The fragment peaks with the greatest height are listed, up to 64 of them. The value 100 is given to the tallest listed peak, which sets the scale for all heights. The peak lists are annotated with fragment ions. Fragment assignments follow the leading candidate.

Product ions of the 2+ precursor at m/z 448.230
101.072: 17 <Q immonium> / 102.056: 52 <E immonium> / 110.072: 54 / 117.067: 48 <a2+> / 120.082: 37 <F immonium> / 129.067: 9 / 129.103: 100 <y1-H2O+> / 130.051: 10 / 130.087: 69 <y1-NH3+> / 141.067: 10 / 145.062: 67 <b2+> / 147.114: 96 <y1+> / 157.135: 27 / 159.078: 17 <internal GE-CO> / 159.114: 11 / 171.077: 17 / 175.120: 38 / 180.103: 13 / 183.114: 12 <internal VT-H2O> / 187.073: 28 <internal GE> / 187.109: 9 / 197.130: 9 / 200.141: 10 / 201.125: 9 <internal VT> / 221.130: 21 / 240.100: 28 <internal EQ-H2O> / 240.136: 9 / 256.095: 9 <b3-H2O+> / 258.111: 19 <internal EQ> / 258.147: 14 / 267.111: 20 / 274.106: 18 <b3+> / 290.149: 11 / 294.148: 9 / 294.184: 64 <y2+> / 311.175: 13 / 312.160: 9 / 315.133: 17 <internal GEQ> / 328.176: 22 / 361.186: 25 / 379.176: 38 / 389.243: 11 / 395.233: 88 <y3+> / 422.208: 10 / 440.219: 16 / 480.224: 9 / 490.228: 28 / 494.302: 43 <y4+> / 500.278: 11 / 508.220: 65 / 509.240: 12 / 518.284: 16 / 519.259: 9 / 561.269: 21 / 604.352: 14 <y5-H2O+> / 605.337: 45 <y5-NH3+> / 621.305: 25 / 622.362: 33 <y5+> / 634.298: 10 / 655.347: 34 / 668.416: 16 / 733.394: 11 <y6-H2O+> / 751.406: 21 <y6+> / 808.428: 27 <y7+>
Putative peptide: SGEQVTFK
ID confidence: 99%
Matched intensity: 59% | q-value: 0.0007 | Precursor neutral mass: 894.445 Da | Residues whose order the peaks leave open: none

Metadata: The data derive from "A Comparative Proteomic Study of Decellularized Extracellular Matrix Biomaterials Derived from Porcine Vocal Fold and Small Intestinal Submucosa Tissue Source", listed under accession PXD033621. Derived from Sus scrofa. Sample details: material: small intestinal submucosa; treatment: decellularized (commercial). Digestion of the proteins employed trypsin. Run on Orbitrap Fusion.